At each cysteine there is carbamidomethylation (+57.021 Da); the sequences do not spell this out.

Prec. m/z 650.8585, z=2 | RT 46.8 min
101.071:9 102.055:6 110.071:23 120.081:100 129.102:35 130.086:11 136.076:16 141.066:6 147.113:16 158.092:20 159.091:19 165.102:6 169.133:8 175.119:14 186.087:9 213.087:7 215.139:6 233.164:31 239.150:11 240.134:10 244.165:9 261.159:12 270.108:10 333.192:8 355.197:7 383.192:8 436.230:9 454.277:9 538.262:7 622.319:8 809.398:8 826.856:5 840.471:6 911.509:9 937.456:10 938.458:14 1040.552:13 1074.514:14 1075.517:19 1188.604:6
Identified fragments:
| m/z | ion |
|---|---|
| 147.113 | y1 |
| 454.277 | y4 |
| 840.471 | y7 |
| 911.509 | y8 |
| 1040.552 | y9 |
| 261.159 | b2 |
| 129.102 | y1-H2O |
| 130.086 | y1-NH3 |
| 233.164 | a2 |
| 102.055 | imm. E |
| 110.071 | imm. H |
| 120.081 | imm. F |
| 159.091 | imm. W |
Assignment: FLEASWLHGLK
Probability: 99%
Also possible: none found
PTMs: none | Calculated mass: 1299.6976 Da | Precursor error: +3.8 ppm | Explained intensity: 52% | Bond coverage: 5 of 10 | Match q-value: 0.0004 | Neutral mass: 1299.702 Da | Order not fixed by the main ion series: F1-L2, S5-L7, H8-L10
Probably co-isolated: QKPDGIFQEDGPVIHQEMIGGFR (4+), giving y1 175.119, y4 436.230, y7 809.398, y8 937.456, y9 1074.514

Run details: Proteins were proteolysed with trypsin. What were the spectra measured on? Q Exactive HF-X.